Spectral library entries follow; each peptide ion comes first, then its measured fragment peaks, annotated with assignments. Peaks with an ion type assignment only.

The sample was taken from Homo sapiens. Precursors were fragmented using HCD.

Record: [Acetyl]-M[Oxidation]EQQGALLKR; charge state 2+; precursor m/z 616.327
	101.071 <7> <imm(Q)>
	102.056 <4> <imm(E)>
	129.066 <8> <int. GA>
	162.059 <9> <a1>
	175.119 <39> <y1>
	190.053 <100> <b1>
	240.097 <22> <int. EQ-H2O>
	255.097 <14> <b2-CH4SO>
	257.124 <7> <int. QQ>
	258.108 <14> <int. EQ>
	303.215 <19> <y2>
	319.096 <13> <b2>
	383.155 <10> <b3-CH4SO>
	416.299 <18> <y3>
	448.771 <19> <y8-NH3++>
	512.799 <14> <y9-H2O++>
	521.801 <8> <y9++>
	529.383 <12> <y4>
	584.329 <45> <precursor-CH4SO++>
	600.418 <9> <y5>
	607.816 <7> <precursor-NH3++>
	632.230 <7> <b5>
	657.440 <63> <y6>
	768.473 <11> <y7-NH3>
	785.499 <55> <y7>
	896.528 <9> <y8-NH3>
	913.559 <19> <y8>
	1024.586 <6> <y9-H2O>
	1025.568 <7> <y9-NH3>
	1042.601 <39> <y9>
Estimated probability: 0.99

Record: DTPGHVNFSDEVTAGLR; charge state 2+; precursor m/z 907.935
	175.119 <16> <y1>
	292.140 <21> <int. PGH>
	391.205 <10> <int. PGHV>
	490.203 <14> <b5-H2O>
	508.214 <19> <b5>
	589.272 <10> <b6-H2O>
	607.287 <16> <b6>
	745.419 <16> <y7>
	790.893 <9> <y15-H2O++>
	791.393 <16> <y15-H2O++ M+1>
	799.897 <100> <y15++>
	850.420 <24> <y16++>
	947.474 <27> <y9>
	1094.543 <15> <y10>
	1208.588 <68> <y11>
	1307.655 <40> <y12>
	1501.744 <10> <y14>
Estimated probability: 0.99

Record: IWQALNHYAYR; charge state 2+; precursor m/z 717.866
	101.071 <48> <imm(Q)>
	110.071 <65> <imm(H)>
	136.076 <40> <imm(Y)>
	159.091 <40> <imm(W)>
	175.118 <45> <y1>
	272.175 <67> <a2>
	300.170 <68> <b2>
	315.144 <30> <int. WQ>
	428.228 <35> <b3>
	499.265 <25> <b4>
	559.774 <57> <y9-NH3++>
	572.280 <27> <y4>
	652.814 <27> <y10-NH3++>
	653.316 <27> <y10-NH3++ M+1>
	661.323 <39> <y10++>
	709.345 <48> <y5>
	823.381 <58> <y6>
	936.465 <62> <y7>
	1007.502 <100> <y8>
	1118.537 <27> <y9-NH3>
	1135.556 <77> <y9>
Estimated probability: 0.99

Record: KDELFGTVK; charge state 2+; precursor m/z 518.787
	120.081 <9> <imm(F)>
	129.102 <74> <y1-H2O>
	130.086 <28> <y1-NH3>
	147.113 <37> <y1>
	226.118 <10> <b2-H2O>
	227.102 <9> <b2-NH3>
	244.129 <13> <b2>
	246.181 <13> <y2>
	356.143 <8> <b3-NH3>
	358.159 <10> <int. DEL>
	404.250 <20> <y4>
	509.781 <13> <precursor-H2O++>
	510.275 <46> <precursor-NH3++>
	551.318 <28> <y5>
	664.402 <19> <y6>
	773.375 <13> <b7-H2O>
	775.438 <8> <y7-H2O>
	791.393 <14> <b7>
	793.443 <38> <y7>
	872.447 <7> <b8-H2O>
	890.458 <20> <b8>
	908.471 <100> <y8>
Estimated probability: 0.99